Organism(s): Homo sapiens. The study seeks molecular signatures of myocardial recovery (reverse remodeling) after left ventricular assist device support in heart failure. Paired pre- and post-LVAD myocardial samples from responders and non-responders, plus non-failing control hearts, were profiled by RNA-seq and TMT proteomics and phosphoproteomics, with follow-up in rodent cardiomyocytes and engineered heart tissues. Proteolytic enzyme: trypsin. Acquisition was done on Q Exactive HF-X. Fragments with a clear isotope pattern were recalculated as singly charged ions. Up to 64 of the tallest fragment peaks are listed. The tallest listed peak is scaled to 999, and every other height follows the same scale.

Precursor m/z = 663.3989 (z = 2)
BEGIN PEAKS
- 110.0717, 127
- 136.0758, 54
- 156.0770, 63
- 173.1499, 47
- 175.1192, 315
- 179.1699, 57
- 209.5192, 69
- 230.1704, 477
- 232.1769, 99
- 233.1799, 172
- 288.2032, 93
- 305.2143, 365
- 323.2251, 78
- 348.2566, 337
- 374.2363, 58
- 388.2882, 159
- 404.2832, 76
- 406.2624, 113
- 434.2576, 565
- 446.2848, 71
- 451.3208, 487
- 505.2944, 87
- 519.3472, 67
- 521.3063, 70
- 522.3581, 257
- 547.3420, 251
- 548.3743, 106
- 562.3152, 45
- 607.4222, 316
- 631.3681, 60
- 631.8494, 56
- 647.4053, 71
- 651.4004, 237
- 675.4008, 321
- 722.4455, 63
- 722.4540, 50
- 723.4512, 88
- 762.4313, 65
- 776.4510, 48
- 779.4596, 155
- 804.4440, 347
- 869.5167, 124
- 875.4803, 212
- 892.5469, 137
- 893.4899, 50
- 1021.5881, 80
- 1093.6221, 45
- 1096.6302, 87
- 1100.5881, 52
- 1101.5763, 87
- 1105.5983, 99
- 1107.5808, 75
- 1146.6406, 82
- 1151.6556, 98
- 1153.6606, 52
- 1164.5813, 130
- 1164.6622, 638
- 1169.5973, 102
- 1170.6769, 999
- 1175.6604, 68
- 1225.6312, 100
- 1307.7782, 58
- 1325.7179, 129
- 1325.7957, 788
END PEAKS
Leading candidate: [TMTpro]-ELGAAEK[TMTpro] - 75%; else [TMTpro]-ELGAEAK[TMTpro] - 20%
These differ by one swap of neighbours.
Ion assignments, taking the likeliest candidate: 305.2143 (cleaved tag) | 406.2624 (a1) | 434.2576 (b1) | 451.3208 (y1) | 519.3472 (a2) | 547.3420 (b2) | 647.4053 (a4) | 651.4004 (y3) | 675.4008 (b4) | 762.4313 (y5-NH3) | 779.4596 (y5) | 875.4803 (b6) | 892.5469 (y6) | 1325.7957 (prec)